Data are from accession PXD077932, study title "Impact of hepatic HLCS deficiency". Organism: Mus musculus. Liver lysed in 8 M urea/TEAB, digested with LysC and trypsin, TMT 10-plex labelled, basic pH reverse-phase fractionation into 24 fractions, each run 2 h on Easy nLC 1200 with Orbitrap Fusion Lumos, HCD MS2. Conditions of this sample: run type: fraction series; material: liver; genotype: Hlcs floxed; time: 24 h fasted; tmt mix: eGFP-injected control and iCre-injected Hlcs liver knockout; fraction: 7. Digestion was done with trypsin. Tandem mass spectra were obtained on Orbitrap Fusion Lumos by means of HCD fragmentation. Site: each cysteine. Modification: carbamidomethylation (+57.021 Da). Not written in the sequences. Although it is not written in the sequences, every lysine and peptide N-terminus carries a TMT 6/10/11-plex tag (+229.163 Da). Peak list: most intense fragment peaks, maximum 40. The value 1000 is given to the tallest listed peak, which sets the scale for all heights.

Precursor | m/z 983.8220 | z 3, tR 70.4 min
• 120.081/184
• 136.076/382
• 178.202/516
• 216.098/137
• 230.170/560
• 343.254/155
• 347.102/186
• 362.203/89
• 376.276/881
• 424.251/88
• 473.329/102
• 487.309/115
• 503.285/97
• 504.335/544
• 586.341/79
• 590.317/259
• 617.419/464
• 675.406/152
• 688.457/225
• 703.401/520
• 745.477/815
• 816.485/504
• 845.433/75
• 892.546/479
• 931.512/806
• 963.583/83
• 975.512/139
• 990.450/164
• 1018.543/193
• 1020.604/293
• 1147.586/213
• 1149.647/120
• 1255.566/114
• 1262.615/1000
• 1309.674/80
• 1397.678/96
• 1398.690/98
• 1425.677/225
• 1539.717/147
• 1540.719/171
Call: LCSLLDSEDYNTCEGAFGALQK (very high)
Elemental formula: C121[13C]8H203N29[15N]2O43S2; Calculated monoisotopic mass: 2948.4302 Da; Matched intensity: 88%; Bond coverage: 21 of 21; Protein match: Transportin-1 (Tnpo1, Q8BFY9); Location: 141-162; Measured neutral mass: 2948.444 Da; Order taken from the database: none
Identified fragments: 120.081 = imm. F; 136.076 = imm. Y; 216.098 = int NT; 230.170 = intact tag; 343.254 = b1; 347.102 = int CEG; 376.276 = y1; 487.309 = y2-NH3; 503.285 = b2; 504.335 = y2; 590.317 = b3; 617.419 = y3; 675.406 = a4; 688.457 = y4; 703.401 = b4; 745.477 = y5; 816.485 = b5; 892.546 = y6; 931.512 = b6; 963.583 = y7; 1018.543 = b7; 1020.604 = y8; 1147.586 = b8; 1149.647 = y9; 1262.615 = b9; 1309.674 = y10; 1397.678 = a10; 1398.690 = a10 13C; 1425.677 = b10; 1539.717 = b11; 1540.719 = b11 13C